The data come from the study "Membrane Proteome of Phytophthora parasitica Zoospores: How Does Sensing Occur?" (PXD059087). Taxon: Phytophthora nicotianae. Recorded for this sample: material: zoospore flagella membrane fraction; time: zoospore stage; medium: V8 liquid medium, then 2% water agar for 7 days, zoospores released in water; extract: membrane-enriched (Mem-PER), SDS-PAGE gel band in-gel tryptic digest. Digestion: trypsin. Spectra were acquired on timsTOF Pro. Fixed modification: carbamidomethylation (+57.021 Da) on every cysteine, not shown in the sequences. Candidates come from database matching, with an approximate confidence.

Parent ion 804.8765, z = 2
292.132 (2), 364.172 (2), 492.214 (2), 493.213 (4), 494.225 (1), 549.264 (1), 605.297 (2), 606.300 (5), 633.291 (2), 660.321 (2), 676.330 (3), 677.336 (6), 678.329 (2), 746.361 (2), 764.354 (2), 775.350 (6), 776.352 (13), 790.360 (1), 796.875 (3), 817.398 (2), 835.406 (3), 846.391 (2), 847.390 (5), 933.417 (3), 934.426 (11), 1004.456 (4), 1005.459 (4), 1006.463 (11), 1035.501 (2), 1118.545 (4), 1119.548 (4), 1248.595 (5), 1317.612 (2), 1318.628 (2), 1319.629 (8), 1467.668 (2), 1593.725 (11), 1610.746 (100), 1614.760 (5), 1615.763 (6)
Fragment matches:
775.350	y_7
846.391	y_8
933.417	y_9
1004.456	y_10
1317.612	y_13
292.132	b_2
492.214	b_4
605.297	b_5
676.330	b_6
494.225	y_10-NH3^2
1005.459	y_10 iso1
Proposed peptide: YQAQ(deam)LASAPEGSEEK (85%)
Formula: C68H105N17O28
Share of listed intensity explained: 12%
Bonds covered: 6 of 14
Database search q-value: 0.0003
Observed mass: 1607.738 Da